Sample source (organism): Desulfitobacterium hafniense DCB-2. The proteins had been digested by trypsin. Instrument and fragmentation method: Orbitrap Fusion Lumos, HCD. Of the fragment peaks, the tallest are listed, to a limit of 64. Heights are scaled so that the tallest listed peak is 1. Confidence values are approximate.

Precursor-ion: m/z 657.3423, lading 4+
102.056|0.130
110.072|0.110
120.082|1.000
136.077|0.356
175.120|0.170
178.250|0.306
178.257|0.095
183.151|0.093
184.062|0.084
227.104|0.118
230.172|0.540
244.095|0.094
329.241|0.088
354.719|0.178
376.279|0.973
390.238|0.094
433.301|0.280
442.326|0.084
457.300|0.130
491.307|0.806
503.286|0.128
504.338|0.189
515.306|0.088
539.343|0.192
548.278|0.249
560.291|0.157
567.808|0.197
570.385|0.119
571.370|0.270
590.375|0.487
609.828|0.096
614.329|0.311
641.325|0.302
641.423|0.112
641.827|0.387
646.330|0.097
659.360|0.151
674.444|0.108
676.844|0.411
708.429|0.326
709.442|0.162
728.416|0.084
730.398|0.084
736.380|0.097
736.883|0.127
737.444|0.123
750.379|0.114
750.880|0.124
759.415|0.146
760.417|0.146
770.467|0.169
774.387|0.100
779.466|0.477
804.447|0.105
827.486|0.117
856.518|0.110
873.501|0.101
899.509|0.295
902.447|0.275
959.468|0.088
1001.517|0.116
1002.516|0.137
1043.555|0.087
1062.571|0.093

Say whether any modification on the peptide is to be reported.
Yes, modified as follows: a TMT 6/10/11-plex tag on the N-terminus, oxidation on M9 and a TMT 6/10/11-plex tag on K18.

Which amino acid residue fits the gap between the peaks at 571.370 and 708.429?
The separation is 137.059, consistent with histidine (H) at residue mass 137.059.

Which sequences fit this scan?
{"(tmt)-VLEHAPEEM(ox)AFFNEFVDK(tmt)": 0.99}

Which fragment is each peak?
imm(E) (102.056), imm(H) (110.072), imm(F) (120.082), PE internal (227.104), intact tag (230.172), NE internal (244.095), b1 (329.241), b4²⁺ (354.719), y1 (376.279), b5²⁺ (390.238), b2 (442.326), y2 (491.307), b7²⁺ (503.286), b8²⁺ (567.808), b3 (571.370), y3 (590.375), b9²⁺ (641.325), b9²⁺ 13C (641.827), b10²⁺ (676.844), b4 (708.429), y4 (737.444), b11²⁺ (750.379), b11²⁺ 13C (750.880), b5 (779.466)

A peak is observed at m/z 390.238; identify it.
At m/z 390.238: b5²⁺, corresponding to the first 5 residues (VLEHA), charge 2+.

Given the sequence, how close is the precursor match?
Since the calculated m/z is 657.3370, the error works out to +8.0 ppm.

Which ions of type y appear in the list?
y1, y2, y3 and y4.

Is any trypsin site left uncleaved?
Zero missed sites.